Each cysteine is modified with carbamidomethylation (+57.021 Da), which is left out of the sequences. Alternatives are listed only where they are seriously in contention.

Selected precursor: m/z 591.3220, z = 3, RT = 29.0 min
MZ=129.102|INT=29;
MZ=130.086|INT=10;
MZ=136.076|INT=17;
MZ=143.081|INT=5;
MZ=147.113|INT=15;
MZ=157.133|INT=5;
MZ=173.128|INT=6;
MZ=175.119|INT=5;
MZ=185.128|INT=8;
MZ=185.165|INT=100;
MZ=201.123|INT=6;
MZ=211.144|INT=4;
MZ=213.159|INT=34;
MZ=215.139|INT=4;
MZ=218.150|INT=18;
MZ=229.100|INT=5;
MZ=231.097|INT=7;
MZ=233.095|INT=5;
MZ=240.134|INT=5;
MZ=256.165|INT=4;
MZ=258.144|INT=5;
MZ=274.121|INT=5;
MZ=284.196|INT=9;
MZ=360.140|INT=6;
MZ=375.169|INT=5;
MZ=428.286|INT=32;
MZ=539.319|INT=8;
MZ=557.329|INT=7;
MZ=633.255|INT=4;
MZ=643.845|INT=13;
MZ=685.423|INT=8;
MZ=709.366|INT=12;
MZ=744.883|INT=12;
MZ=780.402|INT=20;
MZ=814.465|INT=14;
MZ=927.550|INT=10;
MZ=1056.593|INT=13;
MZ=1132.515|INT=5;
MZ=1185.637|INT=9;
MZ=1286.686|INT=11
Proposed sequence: VIAAMTEEIEKEPLAK (99%)
Mods: none
Molecular formula: C78H134N18O26S
Calculated monoisotopic mass: 1770.9437 Da
Mass error: +0.2 ppm
Intensity explained: 91%
Bond coverage: 13 of 15
From protein: Pantothenate synthetase (panC, C7GCJ0)
Protein positions: 223-238
Interpreted peaks: 147.113 = y1; 218.150 = y2; 428.286 = y4; 557.329 = y5; 685.423 = y6; 814.465 = y7; 927.550 = y8; 1056.593 = y9; 1185.637 = y10; 1286.686 = y11; 643.845 = y11++; 709.366 = y12++; 744.883 = y13++; 780.402 = y14++; 213.159 = b2; 284.196 = b3; 129.102 = y1-H2O; 130.086 = y1-NH3; 201.123 = y2-NH3; 539.319 = y5-H2O; 185.165 = a2; 143.081 = internal-AA; 157.133 = internal-IA-CO; 185.128 = internal-IA; 211.144 = internal-PL; 231.097 = internal-TE; 233.095 = internal-MT; 240.134 = internal-EK-H2O; 256.165 = internal-IAA; 258.144 = internal-EK; 274.121 = internal-AAM; 360.140 = internal-TEE; 375.169 = internal-AAMT

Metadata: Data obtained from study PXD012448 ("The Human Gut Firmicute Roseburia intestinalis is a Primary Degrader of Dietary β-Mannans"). Sample from Roseburia intestinalis L1-82. Conditions of this sample: strain: L1-82; genome: PRJNA30005; medium: YCFA with 0.5% glucose; time: mid-exponential phase. Peptides were produced with trypsin as the protease. Acquisition details: instrument Q Exactive, fragmentation HCD.